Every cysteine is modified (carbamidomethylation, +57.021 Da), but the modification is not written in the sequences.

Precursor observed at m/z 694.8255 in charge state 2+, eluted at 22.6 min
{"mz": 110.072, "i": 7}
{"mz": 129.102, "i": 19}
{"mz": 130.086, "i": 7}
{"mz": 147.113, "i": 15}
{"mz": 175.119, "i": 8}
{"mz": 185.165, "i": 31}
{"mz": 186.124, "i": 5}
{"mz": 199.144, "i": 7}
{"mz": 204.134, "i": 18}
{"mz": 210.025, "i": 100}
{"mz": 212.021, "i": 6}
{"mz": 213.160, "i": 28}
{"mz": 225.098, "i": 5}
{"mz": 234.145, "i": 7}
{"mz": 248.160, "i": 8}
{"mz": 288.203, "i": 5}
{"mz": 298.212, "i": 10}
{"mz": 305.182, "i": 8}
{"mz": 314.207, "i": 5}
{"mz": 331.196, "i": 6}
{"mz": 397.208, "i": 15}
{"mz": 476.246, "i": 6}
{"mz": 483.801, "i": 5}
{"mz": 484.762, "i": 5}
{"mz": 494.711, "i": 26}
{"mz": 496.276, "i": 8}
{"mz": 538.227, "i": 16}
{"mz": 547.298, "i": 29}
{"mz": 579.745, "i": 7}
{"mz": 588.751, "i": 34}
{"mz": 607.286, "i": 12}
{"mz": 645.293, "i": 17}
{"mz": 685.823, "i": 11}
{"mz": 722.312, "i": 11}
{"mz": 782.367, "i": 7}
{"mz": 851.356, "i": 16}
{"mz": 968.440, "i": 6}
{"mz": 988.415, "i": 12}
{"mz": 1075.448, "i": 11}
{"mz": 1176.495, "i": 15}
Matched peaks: 147.113 = y1, 204.134 = y2, 305.182 = y3, 476.246 = y5, 607.286 = y6, 722.312 = y7, 851.356 = y8, 988.415 = y9, 494.711 = y9 2+, 1075.448 = y10, 538.227 = y10 2+, 1176.495 = y11, 588.751 = y11 2+, 645.293 = y12 2+, 213.160 = b2, 314.207 = b3, 782.367 = b7, 129.102 = y1-H2O, 130.086 = y1-NH3, 186.124 = y2-H2O, 579.745 = y11-H2O 2+, 185.165 = a2, 685.823 = precursor-H2O 2+, 225.098 = internal SH, 110.072 = imm(H)
Best candidate: VLTSHEDMGNTGK, 0.99
Modifications: none | Matched intensity: 61% | Bonds covered: 11 of 12 | Organism: Porites lobata | Order not shown by the fragments: G9-N10

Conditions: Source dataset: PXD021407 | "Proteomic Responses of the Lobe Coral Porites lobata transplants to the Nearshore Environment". The sample was taken from Porites lobata. Sample details: material: coral fragment; extract: host S9 post-mitochondrial protein fraction, tryptic digest. The peptides result from digestion with trypsin. Which instrument and fragmentation? Q Exactive and HCD.